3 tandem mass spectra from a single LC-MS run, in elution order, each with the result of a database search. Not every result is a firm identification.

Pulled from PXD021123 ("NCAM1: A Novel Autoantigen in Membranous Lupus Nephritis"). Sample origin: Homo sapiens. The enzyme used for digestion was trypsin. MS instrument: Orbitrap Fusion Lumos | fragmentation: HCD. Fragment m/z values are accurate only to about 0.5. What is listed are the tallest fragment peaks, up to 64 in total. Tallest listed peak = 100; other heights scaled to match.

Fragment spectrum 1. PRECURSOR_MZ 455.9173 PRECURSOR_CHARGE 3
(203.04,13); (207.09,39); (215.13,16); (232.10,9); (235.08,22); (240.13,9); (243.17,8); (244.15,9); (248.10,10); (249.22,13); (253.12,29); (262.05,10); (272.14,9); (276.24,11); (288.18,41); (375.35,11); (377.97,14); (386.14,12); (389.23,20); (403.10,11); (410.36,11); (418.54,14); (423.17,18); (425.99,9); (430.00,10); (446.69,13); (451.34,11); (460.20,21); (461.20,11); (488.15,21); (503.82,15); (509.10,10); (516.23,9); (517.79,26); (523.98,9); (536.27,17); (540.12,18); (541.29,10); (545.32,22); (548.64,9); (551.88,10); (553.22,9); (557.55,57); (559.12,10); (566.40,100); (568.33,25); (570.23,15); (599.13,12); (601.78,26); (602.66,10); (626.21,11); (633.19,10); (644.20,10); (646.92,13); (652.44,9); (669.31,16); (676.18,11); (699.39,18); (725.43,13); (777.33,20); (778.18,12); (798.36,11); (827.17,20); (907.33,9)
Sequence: YAPDK[Methyl]TSTVLTR (confidence 0.80) or YAPD[Methyl]KTSTVLTR (confidence 0.05)
Interpreted peaks for the leading candidate: y2 at 276.24, y8++ at 460.20, y9++ at 517.79, y10++ at 566.40, y11++ at 601.78, b2 at 235.08, y10-H2O++ at 557.55, a2 at 207.09, b7 or y7 at 777.33

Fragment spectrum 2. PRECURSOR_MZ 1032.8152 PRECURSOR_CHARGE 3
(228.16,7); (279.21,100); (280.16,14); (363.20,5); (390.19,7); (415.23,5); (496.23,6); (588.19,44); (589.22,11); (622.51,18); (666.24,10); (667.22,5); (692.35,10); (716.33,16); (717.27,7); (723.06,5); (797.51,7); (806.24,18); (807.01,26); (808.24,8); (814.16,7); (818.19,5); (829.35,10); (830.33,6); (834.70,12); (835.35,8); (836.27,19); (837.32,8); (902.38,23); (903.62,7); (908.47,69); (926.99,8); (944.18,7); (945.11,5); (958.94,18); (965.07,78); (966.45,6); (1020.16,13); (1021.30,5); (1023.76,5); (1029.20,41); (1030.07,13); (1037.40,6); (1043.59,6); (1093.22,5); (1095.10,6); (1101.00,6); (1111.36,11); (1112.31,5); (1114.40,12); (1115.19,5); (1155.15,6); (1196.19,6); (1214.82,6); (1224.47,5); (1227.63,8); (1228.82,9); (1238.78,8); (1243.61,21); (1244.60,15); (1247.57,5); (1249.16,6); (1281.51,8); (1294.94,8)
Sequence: GFP[Oxidation]GPP[Oxidation]GP[Oxidation]DGLPGSM[Oxidation]GPP[Oxidation]GTP[Oxidation]SVDHGFLVTR (confidence 0.15) or GFP[Oxidation]GP[Oxidation]P[Oxidation]GPDGLPGSM[Oxidation]GPP[Oxidation]GTP[Oxidation]SVDHGFLVTR (confidence 0.15)
Interpreted peaks for the leading candidate: y6 at 692.35, y7 at 829.35, y7++ at 415.23, y9 at 1043.59, y11 at 1243.61, y11++ at 622.51, y15++ at 806.24, y16++ at 834.70, y17++ at 908.47, y20++ at 1029.20, y22++ at 1114.40, y29+++ at 965.07, b14 at 1281.51, y20-H2O++ at 1020.16, y7 iso1 at 830.33, y11 iso1 at 1244.60

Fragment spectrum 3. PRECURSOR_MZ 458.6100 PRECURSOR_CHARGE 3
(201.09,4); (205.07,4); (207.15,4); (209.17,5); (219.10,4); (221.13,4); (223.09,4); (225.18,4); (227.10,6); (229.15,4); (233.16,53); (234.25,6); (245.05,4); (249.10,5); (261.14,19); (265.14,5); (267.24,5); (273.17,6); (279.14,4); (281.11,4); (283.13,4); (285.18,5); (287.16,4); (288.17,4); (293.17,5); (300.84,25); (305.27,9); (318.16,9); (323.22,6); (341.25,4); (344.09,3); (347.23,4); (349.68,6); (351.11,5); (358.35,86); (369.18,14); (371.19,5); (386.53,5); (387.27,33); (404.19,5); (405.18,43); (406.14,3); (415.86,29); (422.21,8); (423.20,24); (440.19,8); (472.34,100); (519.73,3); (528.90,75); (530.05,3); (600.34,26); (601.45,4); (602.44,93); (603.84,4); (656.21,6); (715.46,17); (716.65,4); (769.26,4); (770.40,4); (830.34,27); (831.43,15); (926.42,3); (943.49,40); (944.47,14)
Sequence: unknown